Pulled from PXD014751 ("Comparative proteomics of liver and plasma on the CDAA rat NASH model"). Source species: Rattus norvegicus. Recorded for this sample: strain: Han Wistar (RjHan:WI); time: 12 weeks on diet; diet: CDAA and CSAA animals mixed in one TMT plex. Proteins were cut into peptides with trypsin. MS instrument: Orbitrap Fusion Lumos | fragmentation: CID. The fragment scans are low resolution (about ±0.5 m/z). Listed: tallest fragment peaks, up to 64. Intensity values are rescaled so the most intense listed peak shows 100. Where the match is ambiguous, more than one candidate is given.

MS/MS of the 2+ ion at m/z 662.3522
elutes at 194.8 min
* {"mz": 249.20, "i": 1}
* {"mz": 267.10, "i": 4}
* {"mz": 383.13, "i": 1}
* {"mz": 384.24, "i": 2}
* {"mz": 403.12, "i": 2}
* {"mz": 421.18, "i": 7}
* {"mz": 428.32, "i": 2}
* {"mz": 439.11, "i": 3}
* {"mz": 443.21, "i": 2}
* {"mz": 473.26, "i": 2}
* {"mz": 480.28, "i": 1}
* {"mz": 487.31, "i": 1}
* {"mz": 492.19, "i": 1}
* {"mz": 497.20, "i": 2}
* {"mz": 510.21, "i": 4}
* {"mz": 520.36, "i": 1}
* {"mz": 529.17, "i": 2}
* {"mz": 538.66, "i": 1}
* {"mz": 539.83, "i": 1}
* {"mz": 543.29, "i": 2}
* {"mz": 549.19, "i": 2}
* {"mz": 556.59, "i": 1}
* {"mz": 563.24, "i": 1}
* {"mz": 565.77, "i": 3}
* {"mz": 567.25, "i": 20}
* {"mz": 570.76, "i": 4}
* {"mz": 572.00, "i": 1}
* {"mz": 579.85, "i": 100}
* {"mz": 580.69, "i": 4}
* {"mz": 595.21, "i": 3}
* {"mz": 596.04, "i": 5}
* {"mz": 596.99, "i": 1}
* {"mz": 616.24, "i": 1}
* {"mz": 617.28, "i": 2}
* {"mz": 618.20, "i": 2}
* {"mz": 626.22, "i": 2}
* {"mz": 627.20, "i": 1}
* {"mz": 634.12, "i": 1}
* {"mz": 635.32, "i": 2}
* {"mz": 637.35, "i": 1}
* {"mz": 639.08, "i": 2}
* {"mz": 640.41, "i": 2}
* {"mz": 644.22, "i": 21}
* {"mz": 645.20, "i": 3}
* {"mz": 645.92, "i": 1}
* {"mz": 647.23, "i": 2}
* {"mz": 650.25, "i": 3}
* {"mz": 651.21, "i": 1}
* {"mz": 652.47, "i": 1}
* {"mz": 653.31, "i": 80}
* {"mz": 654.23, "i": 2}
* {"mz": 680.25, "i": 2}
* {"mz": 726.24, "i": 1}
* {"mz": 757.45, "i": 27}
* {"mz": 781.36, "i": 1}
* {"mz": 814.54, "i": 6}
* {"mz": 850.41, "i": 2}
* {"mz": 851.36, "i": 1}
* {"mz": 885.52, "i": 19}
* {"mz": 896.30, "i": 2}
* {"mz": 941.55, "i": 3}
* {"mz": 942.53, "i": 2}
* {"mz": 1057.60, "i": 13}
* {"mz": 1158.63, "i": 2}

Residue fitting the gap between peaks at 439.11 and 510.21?
gap=71.10; residue=alanine (A); residue mass=71.04

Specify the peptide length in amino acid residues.
It has 11 residues.

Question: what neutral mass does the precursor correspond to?
(m/z − 1.00728) × 2 = 1322.690 Da.

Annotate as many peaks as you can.
m/z 267.10: y2
m/z 421.18: y4-H2O
m/z 439.11: y4
m/z 510.21: y5
m/z 549.19: y6-H2O
m/z 567.25: y6
m/z 644.22: b4
m/z 645.20: b4 isotope
m/z 653.31: prec-H2O++
m/z 757.45: b5
m/z 814.54: b6
m/z 885.52: b7
m/z 942.53: b8
m/z 1057.60: b9
m/z 1158.63: b10

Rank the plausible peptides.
{"[TMT6plex]-VVDTLGAGDTF": "near certain"}

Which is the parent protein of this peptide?
Ketohexokinase (Khk, Q02974), residues 250 to 260; number of other genes with the same peptide: 1.

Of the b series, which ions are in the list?
b4, b5, b6, b7, b8, b9 and b10.

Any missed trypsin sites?
None were missed.